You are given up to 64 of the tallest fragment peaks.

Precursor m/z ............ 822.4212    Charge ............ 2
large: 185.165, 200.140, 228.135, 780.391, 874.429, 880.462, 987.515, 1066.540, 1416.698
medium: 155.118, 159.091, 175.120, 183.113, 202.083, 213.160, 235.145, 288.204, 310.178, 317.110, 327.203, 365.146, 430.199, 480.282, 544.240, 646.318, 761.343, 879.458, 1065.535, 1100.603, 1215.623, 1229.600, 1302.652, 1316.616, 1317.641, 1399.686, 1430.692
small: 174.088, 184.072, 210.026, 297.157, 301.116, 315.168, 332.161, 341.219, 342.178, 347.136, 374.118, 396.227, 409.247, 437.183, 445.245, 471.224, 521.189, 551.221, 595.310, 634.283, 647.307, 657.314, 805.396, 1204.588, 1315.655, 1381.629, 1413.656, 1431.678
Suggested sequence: NINSDIIIDENDIR [99%]
Modifications: none | Formula: C68H114N20O27 | Precursor error: +7.1 ppm | Intensity explained: 48% | Bonds covered: 10 of 13 | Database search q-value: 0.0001
Fragment matches:
y1	175.120
y2	288.204
y5	646.318
y6	761.343
y7	874.429
y8	987.515
y9	1100.603
y10	1215.623
y11	1302.652
y12	1416.698
b2	228.135
b3	342.178
b5	544.240
y12-NH3	1399.686
a2	200.140
internal NS-CO	174.088
internal NS-H2O	184.072
internal NS	202.083
internal INS-H2O	297.157
internal INS	315.168
internal NSD	317.110

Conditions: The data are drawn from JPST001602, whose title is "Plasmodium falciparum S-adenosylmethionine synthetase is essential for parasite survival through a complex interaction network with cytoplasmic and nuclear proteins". Conditions of this sample: organism: Plasmodium falciparum; strain: NF54; extract: streptavidin pull-down of biotinylated proteins; method: nanoLC-MS/MS Orbitrap Exploris 480 DDA positive mode. Protease used: trypsin. Tandem mass spectra were obtained by HCD.